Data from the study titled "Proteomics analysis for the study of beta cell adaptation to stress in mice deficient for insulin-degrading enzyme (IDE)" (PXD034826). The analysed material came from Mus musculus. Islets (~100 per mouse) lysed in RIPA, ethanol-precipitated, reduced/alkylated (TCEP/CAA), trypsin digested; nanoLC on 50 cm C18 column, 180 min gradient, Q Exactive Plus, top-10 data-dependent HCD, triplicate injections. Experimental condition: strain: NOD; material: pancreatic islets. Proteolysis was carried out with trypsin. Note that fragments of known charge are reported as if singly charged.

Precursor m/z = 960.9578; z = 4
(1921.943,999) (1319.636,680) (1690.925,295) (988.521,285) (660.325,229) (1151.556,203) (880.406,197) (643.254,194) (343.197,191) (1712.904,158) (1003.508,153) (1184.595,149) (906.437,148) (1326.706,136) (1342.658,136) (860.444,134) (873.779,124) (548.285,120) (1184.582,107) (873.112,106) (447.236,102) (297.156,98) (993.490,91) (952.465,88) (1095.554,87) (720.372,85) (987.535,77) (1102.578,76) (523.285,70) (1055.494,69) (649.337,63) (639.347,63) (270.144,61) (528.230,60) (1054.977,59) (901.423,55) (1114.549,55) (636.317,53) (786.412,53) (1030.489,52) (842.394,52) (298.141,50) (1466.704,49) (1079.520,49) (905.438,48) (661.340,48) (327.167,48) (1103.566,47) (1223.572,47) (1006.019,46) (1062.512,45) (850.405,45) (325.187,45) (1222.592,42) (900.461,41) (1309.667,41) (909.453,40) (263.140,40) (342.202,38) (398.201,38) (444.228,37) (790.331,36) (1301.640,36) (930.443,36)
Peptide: [Carbamidomethyl]-LATPAQFSETVSAVC[Carbamidomethyl]LPTVDDDFPAGTLC[Carbamidomethyl]ATTGWGK 0.35
Neutral mass: 3839.802 Da
Marked peaks:
1319.636 y(13)
660.325 y(13)^2
1151.556 y(11)
880.406 y(8)
643.254 int PTVDDD
343.197 b(3)
1184.595 b(11)-18
1342.658 b(13)-18
548.285 y(5)
447.236 y(4)
297.156 int PAQ
993.490 y(9)
720.372 y(7)
649.337 y(6)
639.347 b(6)
270.144 int ATP
528.230 int PTVDD
1054.977 y(20)^2
786.412 b(7)
1466.704 y(14)
327.167 int PAGT
325.187 b(3)-18
1222.592 y(12)
398.201 int TPAQ
444.228 int PAQF
1301.640 y(13)-18